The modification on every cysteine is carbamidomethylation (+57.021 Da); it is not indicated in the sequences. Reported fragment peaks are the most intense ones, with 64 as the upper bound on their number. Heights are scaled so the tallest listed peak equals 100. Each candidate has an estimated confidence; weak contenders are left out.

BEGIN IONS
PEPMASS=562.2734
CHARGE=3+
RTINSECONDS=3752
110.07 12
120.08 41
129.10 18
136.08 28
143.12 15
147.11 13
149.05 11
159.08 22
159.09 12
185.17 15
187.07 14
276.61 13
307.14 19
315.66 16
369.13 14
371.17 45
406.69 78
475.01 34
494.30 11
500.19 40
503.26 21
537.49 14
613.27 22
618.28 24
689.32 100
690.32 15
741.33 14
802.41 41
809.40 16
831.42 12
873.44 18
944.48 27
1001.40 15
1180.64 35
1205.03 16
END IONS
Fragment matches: y4 (503.26) | y5 (618.28) | y6 (689.32) | y7 (802.41) | y8 (873.44) | y9 (944.48) | b4 (500.19) | b5 (613.27) | b6 (741.33) | b3-NH3 (369.13)
Likeliest peptide: [Delta:H(2)C(2)]-QCANLQAAIADAEQR
How sure: 85%
Calculated monoisotopic mass: 1683.7999 Da
Bonds covered: 8 of 14
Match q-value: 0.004
Order not shown by the fragments: Q1-N4, A12-R15

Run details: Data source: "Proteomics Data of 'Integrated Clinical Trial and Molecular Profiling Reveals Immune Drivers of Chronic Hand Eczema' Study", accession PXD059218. Sample organism: Homo sapiens. The sample: material: skin. The protease here was trypsin. Fragmentation by HCD; spectra measured on Orbitrap Exploris 480.